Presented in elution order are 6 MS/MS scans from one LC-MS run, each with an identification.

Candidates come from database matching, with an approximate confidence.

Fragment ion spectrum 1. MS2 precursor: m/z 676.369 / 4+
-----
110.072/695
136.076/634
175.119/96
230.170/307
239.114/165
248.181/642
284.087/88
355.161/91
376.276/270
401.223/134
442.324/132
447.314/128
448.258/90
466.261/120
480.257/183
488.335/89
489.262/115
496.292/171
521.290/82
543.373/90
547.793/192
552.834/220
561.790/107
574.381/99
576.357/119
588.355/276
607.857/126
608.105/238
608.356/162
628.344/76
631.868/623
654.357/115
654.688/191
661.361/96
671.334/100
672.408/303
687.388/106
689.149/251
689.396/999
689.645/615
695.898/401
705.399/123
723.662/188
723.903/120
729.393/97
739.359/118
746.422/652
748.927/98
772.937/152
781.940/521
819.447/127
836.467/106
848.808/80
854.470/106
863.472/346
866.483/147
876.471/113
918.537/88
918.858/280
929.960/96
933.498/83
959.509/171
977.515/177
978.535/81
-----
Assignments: 376.276 is y1 +K[TMT6plex], 574.381 is y3 +PT, 496.292 is y7(2+), 552.834 is y8(2+) +L, 588.355 is y9(2+) +A, 631.868 is y10(2+) +S, 695.898 is y11(2+) +Q, 746.422 is y12(2+) +T, 781.940 is y13(2+) +A, 863.472 is y14(2+) +Y, 442.324 is b2 +[TMT6plex]-LV, 543.373 is b3 +T, 672.408 is b4 +E, 819.447 is b5 +M[Oxidation], 876.471 is b6 +G, 977.515 is b7 +T, 687.388 is y11-17(2+), 772.937 is y13-18(2+), 854.470 is y14-18(2+), 933.498 is y16-18(2+), 959.509 is b7-18, 136.076 is imm Y, 230.170 is cleaved tag
Putative peptide: [TMT6plex]-LVTEM[Oxidation]GTYATQSALSSSRPTK[TMT6plex]
Estimated confidence: 99%
Alternatives: -
Precursor neutral mass: 2701.447 Da
Order taken from the database: L1-V2, S15-R18, P19-T20

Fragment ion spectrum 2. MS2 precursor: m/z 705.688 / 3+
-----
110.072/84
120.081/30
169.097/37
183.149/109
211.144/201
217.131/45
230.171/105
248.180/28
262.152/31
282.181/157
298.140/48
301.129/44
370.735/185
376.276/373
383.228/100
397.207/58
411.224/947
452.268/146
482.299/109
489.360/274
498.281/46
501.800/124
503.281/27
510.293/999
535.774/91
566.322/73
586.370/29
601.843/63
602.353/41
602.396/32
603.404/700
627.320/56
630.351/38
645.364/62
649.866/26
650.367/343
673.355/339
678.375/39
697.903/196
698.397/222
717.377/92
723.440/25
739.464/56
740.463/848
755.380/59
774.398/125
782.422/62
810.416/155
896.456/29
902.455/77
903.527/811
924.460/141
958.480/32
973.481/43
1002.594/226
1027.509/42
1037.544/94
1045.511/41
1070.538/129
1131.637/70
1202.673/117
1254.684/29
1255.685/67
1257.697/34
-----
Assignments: 262.152 is y2 +SR, 498.281 is y4 +HV, 627.320 is y5 +E, 755.380 is y6 +Q, 902.455 is y7 +F, 973.481 is y8 +A, 1070.538 is y9 +P, 535.774 is y9(2+), 503.281 is b2 +[TMT6plex]-WS, 602.353 is b3 +V, 717.377 is b4 +D, 774.398 is b5 +G, 958.480 is b7 +PS, 1045.511 is b8 +S, 1027.509 is b8-18, 110.072 is imm H, 120.081 is imm F, 230.171 is cleaved tag
Putative peptide: [TMT6plex]-WSVDGPSSPAFQEHVSR
Estimated confidence: 90%
Alternatives: -
Precursor neutral mass: 2114.042 Da
Order taken from the database: W1-S2, P6-S7, H14-V15, S16-R17

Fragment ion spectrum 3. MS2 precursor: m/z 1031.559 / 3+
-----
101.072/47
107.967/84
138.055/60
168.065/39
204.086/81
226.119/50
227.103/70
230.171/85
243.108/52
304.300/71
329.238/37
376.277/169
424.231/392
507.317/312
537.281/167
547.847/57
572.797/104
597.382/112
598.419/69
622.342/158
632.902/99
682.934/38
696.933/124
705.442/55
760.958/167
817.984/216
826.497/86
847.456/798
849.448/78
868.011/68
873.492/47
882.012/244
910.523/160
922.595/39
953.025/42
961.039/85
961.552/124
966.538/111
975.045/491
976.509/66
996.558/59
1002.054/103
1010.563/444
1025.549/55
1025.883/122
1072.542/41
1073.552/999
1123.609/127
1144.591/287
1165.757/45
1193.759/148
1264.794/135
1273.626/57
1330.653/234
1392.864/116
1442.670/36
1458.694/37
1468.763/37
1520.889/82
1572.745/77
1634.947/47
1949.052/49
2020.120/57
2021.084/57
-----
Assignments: 376.277 is y1 +K[TMT6plex], 507.317 is y2 +M, 622.342 is y3 +D, 847.456 is y5 +PQ, 424.231 is y5(2+), 976.509 is y6 +E, 1073.552 is y7 +P, 537.281 is y7(2+), 1144.591 is y8 +A, 572.797 is y8(2+), 1273.626 is y9 +E, 1330.653 is y10 +G, 1458.694 is y11 +Q, 1572.745 is y12 +N, 329.238 is b1 +[TMT6plex]-V, 598.419 is b3 +LR, 922.595 is b6 +PQV, 547.847 is b8(2+) +TA, 1193.759 is b9 +V, 597.382 is b9(2+), 1264.794 is b10 +A, 632.902 is b10(2+), 1392.864 is b11 +Q, 696.933 is b11(2+), 760.958 is b12(2+) +Q, 1634.947 is b13 +N, 817.984 is b13(2+), 882.012 is b14(2+) +Q, 910.523 is b15(2+) +G, 975.045 is b16(2+) +E, 2020.120 is b17 +A, 1010.563 is b17(2+), 1123.609 is b19(2+) +PE, 873.492 is b14-17(2+), 966.538 is b16-17(2+), 1002.054 is b17-17(2+), 1165.757 is a9, 1025.549 is p-18(3+), 1025.883 is p-17(3+), 226.119 is int PQ, 227.103 is int PE, 243.108 is int QN, 101.072 is imm Q, 230.171 is cleaved tag
Putative peptide: [TMT6plex]-VLRPQVTAVAQQNQGEAPEPQDMK[TMT6plex]
Estimated confidence: 99%
Alternatives: -
Precursor neutral mass: 3091.655 Da
Order taken from the database: L2-R3, P4-V6, T7-A8, P20-Q21

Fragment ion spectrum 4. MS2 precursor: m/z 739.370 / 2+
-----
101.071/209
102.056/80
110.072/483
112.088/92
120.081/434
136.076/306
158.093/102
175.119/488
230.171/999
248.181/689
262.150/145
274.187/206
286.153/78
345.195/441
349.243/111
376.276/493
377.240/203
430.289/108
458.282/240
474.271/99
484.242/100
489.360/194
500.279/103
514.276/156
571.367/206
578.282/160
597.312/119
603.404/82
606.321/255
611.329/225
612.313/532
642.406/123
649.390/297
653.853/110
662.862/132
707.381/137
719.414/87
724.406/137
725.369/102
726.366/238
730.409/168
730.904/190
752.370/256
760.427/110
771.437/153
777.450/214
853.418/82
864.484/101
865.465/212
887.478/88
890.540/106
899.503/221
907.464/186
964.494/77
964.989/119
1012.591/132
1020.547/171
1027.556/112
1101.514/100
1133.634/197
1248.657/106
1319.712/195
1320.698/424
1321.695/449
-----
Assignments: 175.119 is y1 +R, 752.370 is y6, 377.240 is b1 +[TMT6plex]-F, 726.366 is b4 +SFD, 158.093 is y1-17, 286.153 is y2-17, 349.243 is a1, 101.071 is imm Q, 112.088 is imm R-17, 120.081 is imm F, 230.171 is cleaved tag
Putative peptide: [TMT6plex]-FSFDTFSNQR
Estimated confidence: 90%
Alternatives: -
Precursor neutral mass: 1476.725 Da
Order taken from the database: S2-D4, T5-Q9
Probably mixed in: [TMT6plex]-DLLAEQLYAGR (2+, m/z 739.42): 458.282 is b2, 571.367 is b3, 642.406 is b4, 707.381 is y6, 899.503 is b6, 907.464 is y8, 1012.591 is b7, 1020.547 is y9, 1133.634 is y10

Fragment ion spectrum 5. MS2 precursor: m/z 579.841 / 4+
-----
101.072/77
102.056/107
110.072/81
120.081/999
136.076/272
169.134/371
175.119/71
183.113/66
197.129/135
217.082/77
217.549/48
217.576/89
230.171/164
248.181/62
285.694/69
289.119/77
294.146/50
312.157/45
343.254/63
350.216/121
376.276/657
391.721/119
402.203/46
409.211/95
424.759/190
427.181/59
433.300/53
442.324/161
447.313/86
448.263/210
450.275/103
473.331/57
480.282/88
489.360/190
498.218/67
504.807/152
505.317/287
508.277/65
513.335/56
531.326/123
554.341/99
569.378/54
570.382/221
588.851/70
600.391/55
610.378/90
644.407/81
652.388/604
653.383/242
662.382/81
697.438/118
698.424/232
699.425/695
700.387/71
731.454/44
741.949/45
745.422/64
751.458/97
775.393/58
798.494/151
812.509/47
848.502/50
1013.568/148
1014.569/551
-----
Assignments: 376.276 is y1 +K[TMT6plex], 489.360 is y2 +L, 731.454 is y4 +NQ, 391.721 is b5(2+), 448.263 is b6(2+) +L, 504.807 is b7(2+) +L, 554.341 is b8(2+) +V, 662.382 is b10(2+) +SE, 600.391 is y3-17, 588.851 is b9-18(2+), 101.072 is imm Q, 102.056 is imm E, 110.072 is imm H, 136.076 is imm Y, 230.171 is cleaved tag
Putative peptide: [TMT6plex]-TLSHNLLVSEVYNQLK[TMT6plex]
Estimated confidence: 99%
Alternatives: -
Precursor neutral mass: 2315.335 Da
Order taken from the database: T1-N5, S9-E10, V11-Y12, N13-Q14

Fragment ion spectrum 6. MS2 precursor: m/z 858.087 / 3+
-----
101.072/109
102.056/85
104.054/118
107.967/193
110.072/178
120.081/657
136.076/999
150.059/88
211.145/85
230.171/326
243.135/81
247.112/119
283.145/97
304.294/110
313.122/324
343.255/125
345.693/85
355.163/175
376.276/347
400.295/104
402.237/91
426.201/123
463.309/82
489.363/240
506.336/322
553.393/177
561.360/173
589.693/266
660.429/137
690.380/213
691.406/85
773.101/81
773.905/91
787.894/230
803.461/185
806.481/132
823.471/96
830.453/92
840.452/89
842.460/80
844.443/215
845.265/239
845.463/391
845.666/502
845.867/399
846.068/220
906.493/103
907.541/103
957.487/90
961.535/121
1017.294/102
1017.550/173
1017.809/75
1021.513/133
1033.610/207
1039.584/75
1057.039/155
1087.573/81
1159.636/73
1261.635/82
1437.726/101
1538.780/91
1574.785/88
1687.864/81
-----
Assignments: 150.059 is y1 +M, 313.122 is y2 +Y, 690.380 is b4, 803.461 is b5 +I, 1159.636 is b9, 1437.726 is b11 +YD, 1574.785 is b12 +H, 787.894 is b12(2+), 1687.864 is b13 +L, 844.443 is b13(2+), 957.487 is b15(2+) +PE, 1021.513 is b16(2+) +Q, 1057.039 is b17(2+) +A, 355.163 is int PEQ, 426.201 is int PEQA, 101.072 is imm Q, 102.056 is imm E, 104.054 is imm M, 110.072 is imm H, 120.081 is imm F, 136.076 is imm Y, 230.171 is cleaved tag
Putative peptide: [TMT6plex]-GFQQILAGDYDHLPEQAFYM
Estimated confidence: 99%
Alternatives: -
Precursor neutral mass: 2571.239 Da
Order taken from the database: G1-Q4, L6-D9, Y10-D11, P14-E15

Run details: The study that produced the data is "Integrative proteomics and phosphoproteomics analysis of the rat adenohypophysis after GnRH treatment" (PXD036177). Derived from Rattus norvegicus. Experimental condition: material: adenohypophysis; multiplexed conditions: negative control and GnRH (gonadorelin) treated. The proteins were cleaved with trypsin. The measurements used Q Exactive HF as the mass spectrometer and HCD for fragmentation.